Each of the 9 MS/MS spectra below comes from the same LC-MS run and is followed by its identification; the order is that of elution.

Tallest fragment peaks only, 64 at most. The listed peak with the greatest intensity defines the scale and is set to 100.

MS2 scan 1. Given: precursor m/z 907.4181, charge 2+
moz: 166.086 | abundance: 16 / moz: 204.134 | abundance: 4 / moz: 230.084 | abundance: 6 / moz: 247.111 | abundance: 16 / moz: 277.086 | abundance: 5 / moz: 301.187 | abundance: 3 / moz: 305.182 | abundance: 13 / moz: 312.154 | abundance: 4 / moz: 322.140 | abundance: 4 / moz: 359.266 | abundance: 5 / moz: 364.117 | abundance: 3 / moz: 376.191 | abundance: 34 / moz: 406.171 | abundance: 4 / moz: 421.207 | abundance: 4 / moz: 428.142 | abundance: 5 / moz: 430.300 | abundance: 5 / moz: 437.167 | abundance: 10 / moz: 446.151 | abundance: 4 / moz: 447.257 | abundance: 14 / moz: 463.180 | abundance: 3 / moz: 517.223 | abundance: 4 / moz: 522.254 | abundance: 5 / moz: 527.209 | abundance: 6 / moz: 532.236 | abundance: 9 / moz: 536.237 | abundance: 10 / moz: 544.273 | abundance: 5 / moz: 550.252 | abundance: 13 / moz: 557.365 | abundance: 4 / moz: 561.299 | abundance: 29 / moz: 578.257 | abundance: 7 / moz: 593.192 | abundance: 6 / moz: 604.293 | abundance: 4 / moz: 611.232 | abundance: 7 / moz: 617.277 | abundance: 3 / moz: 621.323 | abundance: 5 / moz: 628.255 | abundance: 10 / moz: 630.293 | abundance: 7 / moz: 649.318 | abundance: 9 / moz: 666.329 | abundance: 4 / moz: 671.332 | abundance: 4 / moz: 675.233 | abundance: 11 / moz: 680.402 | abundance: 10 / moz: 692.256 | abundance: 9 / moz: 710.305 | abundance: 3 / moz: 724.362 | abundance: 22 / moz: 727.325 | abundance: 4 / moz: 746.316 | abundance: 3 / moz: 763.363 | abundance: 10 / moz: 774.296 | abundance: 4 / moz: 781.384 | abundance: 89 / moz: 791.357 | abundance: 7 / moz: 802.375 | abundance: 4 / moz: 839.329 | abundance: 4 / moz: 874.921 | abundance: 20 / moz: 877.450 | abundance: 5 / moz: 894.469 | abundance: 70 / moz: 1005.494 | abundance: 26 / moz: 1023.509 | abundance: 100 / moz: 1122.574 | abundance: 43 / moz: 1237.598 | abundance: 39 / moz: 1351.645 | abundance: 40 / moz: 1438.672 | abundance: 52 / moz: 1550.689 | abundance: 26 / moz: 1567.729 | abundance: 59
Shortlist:
#1 VM(ox)ESNDVELGYNAATGK	0.99
Bonds covered: 13 of 16
Assigned peaks:
mz,ion
204.134,y2 +GK
305.182,y3 +T
447.257,y5 +AA
561.299,y6 +N
724.362,y7 +Y
781.384,y8 +G
894.469,y9 +L
1023.509,y10 +E
1122.574,y11 +V
1237.598,y12 +D
1351.645,y13 +N
1438.672,y14 +S
1567.729,y15 +E
247.111,b2 +VM(ox)
463.180,b4 +ES
692.256,b6 +ND
544.273,y6-17
877.450,y9-17
1005.494,y10-18
1550.689,y15-17
312.154,b3-64
628.255,b6-64
675.233,b6-17
727.325,b7-64
774.296,b7-17
277.086,int M(ox)E
364.117,int M(ox)ES
406.171,int GYNA
446.151,int ESND

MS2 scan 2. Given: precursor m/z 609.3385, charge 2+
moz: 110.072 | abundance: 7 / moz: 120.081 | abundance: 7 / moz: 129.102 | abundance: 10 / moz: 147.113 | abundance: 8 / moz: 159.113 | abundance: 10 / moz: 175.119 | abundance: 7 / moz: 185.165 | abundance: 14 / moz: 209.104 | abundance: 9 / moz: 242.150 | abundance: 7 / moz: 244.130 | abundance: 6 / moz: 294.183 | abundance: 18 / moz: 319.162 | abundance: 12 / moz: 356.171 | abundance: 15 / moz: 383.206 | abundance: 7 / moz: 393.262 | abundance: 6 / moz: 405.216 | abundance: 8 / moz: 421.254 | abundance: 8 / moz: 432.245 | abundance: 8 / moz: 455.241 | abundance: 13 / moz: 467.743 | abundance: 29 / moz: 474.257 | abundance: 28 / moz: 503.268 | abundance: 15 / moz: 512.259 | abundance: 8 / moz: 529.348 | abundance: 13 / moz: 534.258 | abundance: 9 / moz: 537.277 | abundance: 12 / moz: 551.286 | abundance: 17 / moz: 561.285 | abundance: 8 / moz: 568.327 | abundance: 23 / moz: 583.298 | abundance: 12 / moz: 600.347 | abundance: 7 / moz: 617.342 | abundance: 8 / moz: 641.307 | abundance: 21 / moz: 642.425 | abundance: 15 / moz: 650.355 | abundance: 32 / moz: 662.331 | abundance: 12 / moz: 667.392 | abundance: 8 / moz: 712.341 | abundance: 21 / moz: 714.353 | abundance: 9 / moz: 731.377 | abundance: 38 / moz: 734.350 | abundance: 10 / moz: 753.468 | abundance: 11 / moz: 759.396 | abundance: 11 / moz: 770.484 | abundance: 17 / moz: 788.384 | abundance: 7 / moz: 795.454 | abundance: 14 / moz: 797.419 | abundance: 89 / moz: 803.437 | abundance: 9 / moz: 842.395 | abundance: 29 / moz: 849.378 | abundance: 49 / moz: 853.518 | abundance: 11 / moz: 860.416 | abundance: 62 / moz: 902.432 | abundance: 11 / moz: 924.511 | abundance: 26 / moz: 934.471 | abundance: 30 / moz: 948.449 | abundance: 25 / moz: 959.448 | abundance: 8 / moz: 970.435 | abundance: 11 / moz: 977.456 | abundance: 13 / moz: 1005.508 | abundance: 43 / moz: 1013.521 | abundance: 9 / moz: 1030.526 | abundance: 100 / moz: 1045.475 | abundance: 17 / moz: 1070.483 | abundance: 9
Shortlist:
#1 LVAHFVQEFK	0.99
Bonds covered: 8 of 9
Assigned peaks:
mz,ion
147.113,y1 +K
294.183,y2 +F
551.286,y4 +QE
650.355,y5 +V
797.419,y6 +F
934.471,y7 +H
467.743,y7(2+)
1005.508,y8 +A
503.268,y8(2+)
421.254,b4
568.327,b5 +F
667.392,b6 +V
795.454,b7 +Q
924.511,b8 +E
129.102,y1-18
405.216,y3-18
534.258,y4-17
185.165,a2
393.262,a4
356.171,int AHF
455.241,int VAHF
512.259,int HFVQ
110.072,immonium H
120.081,immonium F

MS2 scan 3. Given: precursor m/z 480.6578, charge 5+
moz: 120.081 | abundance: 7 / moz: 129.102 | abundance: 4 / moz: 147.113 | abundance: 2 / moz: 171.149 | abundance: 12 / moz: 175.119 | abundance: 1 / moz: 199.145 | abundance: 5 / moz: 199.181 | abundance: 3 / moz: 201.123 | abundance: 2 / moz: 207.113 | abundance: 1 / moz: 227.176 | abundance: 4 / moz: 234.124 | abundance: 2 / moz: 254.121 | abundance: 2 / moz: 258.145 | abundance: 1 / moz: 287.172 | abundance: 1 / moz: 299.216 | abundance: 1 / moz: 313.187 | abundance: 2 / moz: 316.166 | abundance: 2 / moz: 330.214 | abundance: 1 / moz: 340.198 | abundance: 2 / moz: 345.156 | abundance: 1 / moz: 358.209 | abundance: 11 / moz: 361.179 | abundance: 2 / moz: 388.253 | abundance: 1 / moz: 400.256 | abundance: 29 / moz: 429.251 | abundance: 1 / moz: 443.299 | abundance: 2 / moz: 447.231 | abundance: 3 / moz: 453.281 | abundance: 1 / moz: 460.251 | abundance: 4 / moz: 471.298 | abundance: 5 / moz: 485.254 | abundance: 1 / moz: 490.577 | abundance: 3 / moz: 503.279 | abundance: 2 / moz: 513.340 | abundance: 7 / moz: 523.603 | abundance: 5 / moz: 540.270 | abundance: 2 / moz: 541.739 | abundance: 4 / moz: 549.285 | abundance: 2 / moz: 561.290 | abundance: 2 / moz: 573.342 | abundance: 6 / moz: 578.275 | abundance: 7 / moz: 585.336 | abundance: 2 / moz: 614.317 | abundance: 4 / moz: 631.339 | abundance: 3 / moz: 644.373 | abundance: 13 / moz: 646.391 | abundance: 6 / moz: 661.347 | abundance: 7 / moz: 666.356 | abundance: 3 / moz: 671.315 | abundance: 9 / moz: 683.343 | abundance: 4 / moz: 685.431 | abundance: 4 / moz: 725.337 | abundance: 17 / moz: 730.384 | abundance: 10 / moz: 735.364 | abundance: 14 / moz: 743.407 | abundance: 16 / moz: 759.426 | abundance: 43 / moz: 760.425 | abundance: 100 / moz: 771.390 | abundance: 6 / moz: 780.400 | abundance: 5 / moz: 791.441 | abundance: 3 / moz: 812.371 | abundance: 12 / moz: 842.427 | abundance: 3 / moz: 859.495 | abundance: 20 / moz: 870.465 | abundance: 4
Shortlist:
#1 KGTAINFVVKEDESHLQDIQK	0.99
Bonds covered: 12 of 20
Assigned peaks:
mz,ion
147.113,y1 +K
388.253,y3 +IQ
503.279,y4 +D
631.339,y5 +Q
549.285,y9(2+)
671.315,y11(2+) +ED
735.364,y12(2+) +K
490.577,y12(3+)
523.603,y13(3+) +V
287.172,b3 +KGT
358.209,b4 +A
471.298,b5 +I
585.336,b6 +N
129.102,y1-18
258.145,y2-17
614.317,y5-17
540.270,y9-18(2+)
340.198,b4-18
453.281,b5-18
330.214,a4
443.299,a5
120.081,immonium F

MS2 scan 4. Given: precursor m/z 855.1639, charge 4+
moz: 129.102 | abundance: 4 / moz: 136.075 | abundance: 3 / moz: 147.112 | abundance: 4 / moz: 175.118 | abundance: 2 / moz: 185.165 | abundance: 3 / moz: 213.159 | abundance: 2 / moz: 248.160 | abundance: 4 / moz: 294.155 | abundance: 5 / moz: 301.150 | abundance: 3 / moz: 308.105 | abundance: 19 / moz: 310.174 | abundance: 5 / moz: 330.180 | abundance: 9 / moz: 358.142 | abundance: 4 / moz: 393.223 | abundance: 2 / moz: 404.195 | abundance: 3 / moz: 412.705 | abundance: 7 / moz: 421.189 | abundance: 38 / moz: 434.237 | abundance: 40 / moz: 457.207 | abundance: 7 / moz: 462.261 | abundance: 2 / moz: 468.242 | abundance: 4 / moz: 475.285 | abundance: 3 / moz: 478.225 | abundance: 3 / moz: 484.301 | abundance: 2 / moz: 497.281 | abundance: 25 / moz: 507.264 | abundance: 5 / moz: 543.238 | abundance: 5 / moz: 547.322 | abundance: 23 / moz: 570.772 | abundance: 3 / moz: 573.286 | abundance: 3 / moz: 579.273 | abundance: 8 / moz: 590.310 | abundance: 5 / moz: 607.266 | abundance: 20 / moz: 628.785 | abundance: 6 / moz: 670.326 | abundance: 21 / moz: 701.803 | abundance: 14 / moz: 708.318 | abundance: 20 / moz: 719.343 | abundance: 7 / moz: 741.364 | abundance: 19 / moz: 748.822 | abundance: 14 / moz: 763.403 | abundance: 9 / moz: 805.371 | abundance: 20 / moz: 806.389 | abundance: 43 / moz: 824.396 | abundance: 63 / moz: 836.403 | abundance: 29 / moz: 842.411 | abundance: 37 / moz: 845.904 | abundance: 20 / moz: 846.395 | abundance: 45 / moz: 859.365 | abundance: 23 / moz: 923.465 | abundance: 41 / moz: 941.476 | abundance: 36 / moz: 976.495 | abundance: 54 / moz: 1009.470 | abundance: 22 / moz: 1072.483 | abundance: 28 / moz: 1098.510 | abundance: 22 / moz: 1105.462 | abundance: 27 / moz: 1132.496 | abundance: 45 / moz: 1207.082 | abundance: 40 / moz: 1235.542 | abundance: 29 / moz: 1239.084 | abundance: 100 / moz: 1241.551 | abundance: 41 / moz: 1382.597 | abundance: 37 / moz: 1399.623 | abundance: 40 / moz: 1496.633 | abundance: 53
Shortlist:
#1 VGHVNYATVPSIC(cam)YTHPEVAM(ox)VGLSEDEAKK	0.90
Bonds covered: 14 of 30
Assigned peaks:
mz,ion
147.112,y1 +K
475.285,y4 +EAK
590.310,y5 +D
719.343,y6 +E
806.389,y7 +S
976.495,y9 +GL
1239.084,y22(2+)
294.155,b3 +VGH
393.223,b4 +V
507.264,b5 +N
670.326,b6 +Y
741.364,b7 +A
842.411,b8 +T
941.476,b9 +V
1098.510,b20(2+)
573.286,y5-17
1207.082,y22-64(2+)
824.396,b8-18
412.705,b8-18(2+)
923.465,b9-18
129.102,a2
136.075,immonium Y

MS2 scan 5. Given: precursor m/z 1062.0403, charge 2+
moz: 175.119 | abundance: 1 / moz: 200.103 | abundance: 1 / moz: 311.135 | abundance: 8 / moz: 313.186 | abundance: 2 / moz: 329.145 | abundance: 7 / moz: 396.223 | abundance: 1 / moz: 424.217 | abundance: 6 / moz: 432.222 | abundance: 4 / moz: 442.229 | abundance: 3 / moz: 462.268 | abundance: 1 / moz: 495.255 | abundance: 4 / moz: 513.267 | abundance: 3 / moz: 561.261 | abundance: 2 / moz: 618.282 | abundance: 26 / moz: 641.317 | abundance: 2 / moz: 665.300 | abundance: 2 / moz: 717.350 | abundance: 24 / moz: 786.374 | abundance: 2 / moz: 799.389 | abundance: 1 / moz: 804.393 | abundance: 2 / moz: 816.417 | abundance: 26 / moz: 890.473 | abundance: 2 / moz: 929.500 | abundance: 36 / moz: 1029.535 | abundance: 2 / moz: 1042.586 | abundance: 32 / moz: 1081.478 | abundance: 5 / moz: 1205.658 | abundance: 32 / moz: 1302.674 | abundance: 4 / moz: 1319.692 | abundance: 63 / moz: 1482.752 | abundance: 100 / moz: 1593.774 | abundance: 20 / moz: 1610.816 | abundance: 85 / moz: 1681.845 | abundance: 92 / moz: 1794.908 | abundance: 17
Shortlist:
#1 EAQLAQYNYILVVGEQER	0.99
Bonds covered: 14 of 17
Assigned peaks:
mz,ion
175.119,y1 +R
432.222,y3 +QE
561.261,y4 +E
618.282,y5 +G
717.350,y6 +V
816.417,y7 +V
929.500,y8 +L
1042.586,y9 +I
1205.658,y10 +Y
1319.692,y11 +N
1482.752,y12 +Y
1610.816,y13 +Q
1681.845,y14 +A
1794.908,y15 +L
329.145,b3 +EAQ
442.229,b4 +L
513.267,b5 +A
641.317,b6 +Q
804.393,b7 +Y
1081.478,b9 +NY
799.389,y7-17
1302.674,y11-17
1593.774,y13-17
311.135,b3-18
424.217,b4-18
495.255,b5-18
786.374,b7-18
200.103,int AQ
313.186,int AQL

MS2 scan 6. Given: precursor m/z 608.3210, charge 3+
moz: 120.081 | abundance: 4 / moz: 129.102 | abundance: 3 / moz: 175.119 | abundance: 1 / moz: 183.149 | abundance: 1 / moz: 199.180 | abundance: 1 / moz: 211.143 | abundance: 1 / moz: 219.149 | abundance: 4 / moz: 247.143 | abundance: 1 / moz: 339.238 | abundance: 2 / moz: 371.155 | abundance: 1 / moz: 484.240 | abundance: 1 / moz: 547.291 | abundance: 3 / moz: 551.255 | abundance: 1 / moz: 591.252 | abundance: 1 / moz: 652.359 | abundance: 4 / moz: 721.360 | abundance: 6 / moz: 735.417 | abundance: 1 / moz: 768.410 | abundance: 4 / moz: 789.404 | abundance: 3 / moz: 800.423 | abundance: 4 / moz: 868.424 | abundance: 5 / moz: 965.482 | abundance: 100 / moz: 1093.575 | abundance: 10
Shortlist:
#1 VFSADPLKPFIGGGFDR	0.99
Bonds covered: 8 of 16
Assigned peaks:
mz,ion
175.119,y1 +R
551.255,y5
721.360,y7 +IG
868.424,y8 +F
965.482,y9 +P
1093.575,y10 +K
547.291,y10(2+)
652.359,y12(2+) +PL
247.143,b2 +VF
591.252,y6-17
219.149,a2
183.149,int PL-28
211.143,int PL
339.238,int PLK
371.155,int SADP
120.081,immonium F

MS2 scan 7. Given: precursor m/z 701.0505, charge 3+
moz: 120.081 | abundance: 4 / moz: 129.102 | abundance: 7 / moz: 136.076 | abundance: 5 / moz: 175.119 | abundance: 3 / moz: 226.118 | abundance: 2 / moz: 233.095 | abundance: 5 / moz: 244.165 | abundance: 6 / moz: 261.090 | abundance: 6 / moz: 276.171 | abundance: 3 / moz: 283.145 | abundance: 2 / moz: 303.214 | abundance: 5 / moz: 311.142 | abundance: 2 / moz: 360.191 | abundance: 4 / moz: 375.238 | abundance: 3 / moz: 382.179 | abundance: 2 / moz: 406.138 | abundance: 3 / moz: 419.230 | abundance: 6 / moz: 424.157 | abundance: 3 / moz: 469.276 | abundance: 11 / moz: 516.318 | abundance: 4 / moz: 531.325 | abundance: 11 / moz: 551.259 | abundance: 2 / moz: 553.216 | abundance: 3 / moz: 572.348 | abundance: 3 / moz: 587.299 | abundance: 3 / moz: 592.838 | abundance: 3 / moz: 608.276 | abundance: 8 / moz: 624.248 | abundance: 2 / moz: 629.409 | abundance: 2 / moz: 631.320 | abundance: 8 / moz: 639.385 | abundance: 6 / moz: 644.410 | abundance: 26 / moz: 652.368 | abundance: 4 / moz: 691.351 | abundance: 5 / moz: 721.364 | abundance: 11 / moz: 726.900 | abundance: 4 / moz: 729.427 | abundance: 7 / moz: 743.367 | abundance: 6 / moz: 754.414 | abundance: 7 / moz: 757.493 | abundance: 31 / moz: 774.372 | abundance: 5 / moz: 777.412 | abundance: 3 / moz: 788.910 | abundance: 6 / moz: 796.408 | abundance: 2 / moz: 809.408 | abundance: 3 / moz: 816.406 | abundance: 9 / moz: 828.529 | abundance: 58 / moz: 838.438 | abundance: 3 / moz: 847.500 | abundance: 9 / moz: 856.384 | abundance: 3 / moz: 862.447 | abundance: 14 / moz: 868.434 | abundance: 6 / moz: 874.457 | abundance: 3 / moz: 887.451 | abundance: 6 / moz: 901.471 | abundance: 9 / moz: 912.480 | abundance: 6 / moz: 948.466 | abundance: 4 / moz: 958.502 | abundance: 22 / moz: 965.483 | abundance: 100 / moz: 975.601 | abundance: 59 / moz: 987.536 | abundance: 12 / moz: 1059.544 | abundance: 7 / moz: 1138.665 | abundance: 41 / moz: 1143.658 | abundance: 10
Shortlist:
#1 LVYTILPNQTGFDGLPQPK	0.90
Bonds covered: 7 of 18
Assigned peaks:
mz,ion
244.165,y2 +PK
469.276,y4 +PQ
639.385,y6 +GL
754.414,y7 +D
901.471,y8 +F
958.502,y9 +G
1059.544,y10 +T
1143.658,b10
129.102,y1-18
691.351,y13-17(2+)
572.348,b5-18
120.081,immonium F
136.076,immonium Y

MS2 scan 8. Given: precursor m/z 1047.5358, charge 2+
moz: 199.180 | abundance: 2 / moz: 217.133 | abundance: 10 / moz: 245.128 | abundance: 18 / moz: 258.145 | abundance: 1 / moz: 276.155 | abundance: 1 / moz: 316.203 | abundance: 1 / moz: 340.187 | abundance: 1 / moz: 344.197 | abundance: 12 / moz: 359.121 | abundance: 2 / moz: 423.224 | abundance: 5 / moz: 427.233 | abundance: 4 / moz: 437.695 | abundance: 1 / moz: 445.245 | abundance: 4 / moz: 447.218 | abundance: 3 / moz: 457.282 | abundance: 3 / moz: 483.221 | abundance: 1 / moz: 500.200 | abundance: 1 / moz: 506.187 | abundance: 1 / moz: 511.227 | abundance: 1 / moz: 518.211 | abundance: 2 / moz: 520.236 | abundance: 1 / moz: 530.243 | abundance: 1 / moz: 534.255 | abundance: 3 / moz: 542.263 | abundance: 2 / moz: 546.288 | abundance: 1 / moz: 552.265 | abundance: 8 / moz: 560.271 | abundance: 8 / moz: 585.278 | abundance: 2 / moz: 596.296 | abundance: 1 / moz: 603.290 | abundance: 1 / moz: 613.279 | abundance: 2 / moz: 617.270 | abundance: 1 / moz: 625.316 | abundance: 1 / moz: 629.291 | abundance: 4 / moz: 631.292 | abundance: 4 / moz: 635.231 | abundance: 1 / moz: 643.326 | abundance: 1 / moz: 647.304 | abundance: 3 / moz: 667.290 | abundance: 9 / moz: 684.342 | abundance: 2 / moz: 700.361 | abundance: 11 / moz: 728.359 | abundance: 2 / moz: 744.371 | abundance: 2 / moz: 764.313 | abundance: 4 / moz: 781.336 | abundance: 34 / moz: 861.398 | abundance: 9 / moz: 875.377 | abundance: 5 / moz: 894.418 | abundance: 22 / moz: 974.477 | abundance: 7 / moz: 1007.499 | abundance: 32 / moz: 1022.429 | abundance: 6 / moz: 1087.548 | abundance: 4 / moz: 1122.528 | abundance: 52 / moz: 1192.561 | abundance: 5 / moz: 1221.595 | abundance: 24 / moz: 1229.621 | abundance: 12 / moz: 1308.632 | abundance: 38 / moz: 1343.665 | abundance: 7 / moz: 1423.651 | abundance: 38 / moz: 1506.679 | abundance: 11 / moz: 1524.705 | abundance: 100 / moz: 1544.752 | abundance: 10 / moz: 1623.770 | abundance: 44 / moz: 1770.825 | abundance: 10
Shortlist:
#1 LLPFVTDSVDLINDEFEK	0.99
Bonds covered: 14 of 17
Assigned peaks:
mz,ion
276.155,y2 +EK
423.224,y3 +F
552.265,y4 +E
667.290,y5 +D
781.336,y6 +N
894.418,y7 +I
1007.499,y8 +L
1122.528,y9 +D
1221.595,y10 +V
1308.632,y11 +S
1423.651,y12 +D
1524.705,y13 +T
1623.770,y14 +V
1770.825,y15 +F
1087.548,b10
258.145,y2-18
534.255,y4-18
764.313,y6-17
1506.679,y13-18
199.180,a2
217.133,int PF-28
245.128,int PF
344.197,int PFV
359.121,int NDE
445.245,int PFVT
457.282,int LPFV
506.187,int NDEF
560.271,int PFVTD
647.304,int PFVTDS

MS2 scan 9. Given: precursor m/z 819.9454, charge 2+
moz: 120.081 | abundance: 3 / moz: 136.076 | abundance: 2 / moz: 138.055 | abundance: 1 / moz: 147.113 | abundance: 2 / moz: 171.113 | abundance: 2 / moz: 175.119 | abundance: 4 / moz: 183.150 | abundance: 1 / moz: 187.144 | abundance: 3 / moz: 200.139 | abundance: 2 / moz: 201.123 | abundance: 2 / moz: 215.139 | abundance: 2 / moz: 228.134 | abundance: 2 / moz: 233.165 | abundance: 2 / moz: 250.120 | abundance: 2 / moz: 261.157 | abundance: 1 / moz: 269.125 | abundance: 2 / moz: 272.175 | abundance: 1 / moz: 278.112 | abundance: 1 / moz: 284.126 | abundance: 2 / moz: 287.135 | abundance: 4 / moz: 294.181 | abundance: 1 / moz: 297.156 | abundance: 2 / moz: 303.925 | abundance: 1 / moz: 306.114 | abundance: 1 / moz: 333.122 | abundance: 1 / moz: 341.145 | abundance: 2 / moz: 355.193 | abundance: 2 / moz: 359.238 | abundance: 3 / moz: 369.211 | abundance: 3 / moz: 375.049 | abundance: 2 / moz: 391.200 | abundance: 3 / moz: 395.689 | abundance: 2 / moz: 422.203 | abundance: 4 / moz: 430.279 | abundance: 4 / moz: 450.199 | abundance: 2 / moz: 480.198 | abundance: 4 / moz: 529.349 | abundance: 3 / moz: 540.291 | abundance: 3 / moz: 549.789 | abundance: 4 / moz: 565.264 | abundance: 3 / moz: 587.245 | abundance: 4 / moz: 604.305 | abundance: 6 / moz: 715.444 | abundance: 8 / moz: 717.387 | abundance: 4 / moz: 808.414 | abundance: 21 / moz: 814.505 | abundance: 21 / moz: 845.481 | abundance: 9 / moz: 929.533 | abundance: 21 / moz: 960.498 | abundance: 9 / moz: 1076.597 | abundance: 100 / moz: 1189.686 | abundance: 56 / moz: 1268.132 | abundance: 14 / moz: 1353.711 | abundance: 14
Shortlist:
#1 ATNYLFDSLLAALAR	0.99
Bonds covered: 8 of 14
Assigned peaks:
mz,ion
175.119,y1 +R
359.238,y3 +LA
430.279,y4 +A
814.505,y8
929.533,y9 +D
1076.597,y10 +F
1189.686,y11 +L
287.135,b3 +ATN
450.199,b4 +Y
269.125,b3-18
422.203,a4
201.123,int SL
233.165,int LF-28
261.157,int LF
278.112,int NY
120.081,immonium F
136.076,immonium Y

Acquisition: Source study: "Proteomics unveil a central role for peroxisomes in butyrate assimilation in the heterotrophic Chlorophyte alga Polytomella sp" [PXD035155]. The specimen is from Polytomella sp. SAG 198.80. Experimental condition: strain: SAG 198.80; material: cells; medium: HBP medium with butyrate (1 gC/L); time: exponential growth phase. Proteins were digested with trypsin. Instrument of acquisition: Q Exactive HF.